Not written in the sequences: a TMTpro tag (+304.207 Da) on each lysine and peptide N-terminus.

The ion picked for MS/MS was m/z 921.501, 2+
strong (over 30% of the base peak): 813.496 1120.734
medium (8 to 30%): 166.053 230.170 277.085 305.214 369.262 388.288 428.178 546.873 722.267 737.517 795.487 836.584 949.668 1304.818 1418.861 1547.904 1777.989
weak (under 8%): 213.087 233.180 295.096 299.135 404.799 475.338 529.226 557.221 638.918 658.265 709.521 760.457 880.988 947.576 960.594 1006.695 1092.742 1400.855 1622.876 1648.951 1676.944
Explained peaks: y(1) (166.05), y(2)-H2O (277.09), y(2) (295.10), int(NPS) (299.14), tag ion (305.21), int(PSNE) (428.18), int(PSNEE) (557.22), y(6)-CH4SO (658.27), a(1) (709.52), y(6) (722.27), b(1) (737.52), b(2) (836.58), b(3) (949.67), b(4) (1006.70), a(5) (1092.74), b(5) (1120.73), b(7) (1304.82), b(8)-H2O (1400.86), b(8) (1418.86), b(9) (1547.90), a(10) (1648.95), b(10) (1676.94)
Call: KVLGNPSNEEM(ox) (99%)
Modified residues: oxidation on M11; Chemical formula: C66[13C]14H134N16[15N]4O26S; Backbone bonds with an ion: 9 of 10; Peptide ends: one end was not made by the enzyme; Order not shown by the fragments: P6-S7

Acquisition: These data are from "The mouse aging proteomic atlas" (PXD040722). This one is from Mus musculus. Sample details: strain: C57BL/6J; genotype: wild type; mixed in run: ages 6, 15, 24 and 30 months. Proteolysis was carried out with trypsin. Measurements were performed with Orbitrap Fusion Lumos as the instrument.